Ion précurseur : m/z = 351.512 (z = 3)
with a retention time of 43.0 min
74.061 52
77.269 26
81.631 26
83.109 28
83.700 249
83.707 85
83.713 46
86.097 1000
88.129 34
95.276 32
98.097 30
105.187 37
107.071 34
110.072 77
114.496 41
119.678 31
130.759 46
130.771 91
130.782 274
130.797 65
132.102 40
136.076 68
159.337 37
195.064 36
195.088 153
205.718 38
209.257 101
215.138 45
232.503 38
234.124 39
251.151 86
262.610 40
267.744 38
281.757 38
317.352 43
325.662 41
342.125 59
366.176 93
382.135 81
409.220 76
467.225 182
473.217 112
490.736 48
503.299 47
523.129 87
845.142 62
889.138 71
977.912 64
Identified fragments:
* 132.10 = y1
* 473.22 = y4
* 251.15 = b2
* 366.18 = b3
* 467.23 = b4
* 215.14 = y2-64
* 409.22 = y4-64
* 342.13 = int GHM(+15.99)
* 74.06 = immonium T
* 86.10 = immonium L/I
* 110.07 = immonium H
Best hit: IHDTLGHM(+15.99)L [99%]
PTMs: oxidation on M8; Calculated mass: 1051.5121 Da; Explained intensity: 44%; Bond coverage: 5 of 8; Organism: Homo sapiens; Order not fixed by the main ion series: I1-H2, G6-M8

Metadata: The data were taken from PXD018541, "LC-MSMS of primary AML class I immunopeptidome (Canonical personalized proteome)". Sample organism: Homo sapiens. Sample details: material: leukemic blasts; clinical group: acute myeloid leukemia; extract: MHC class I peptides. Digestion: none; peptides measured without protease treatment. Instrument = Q Exactive HF.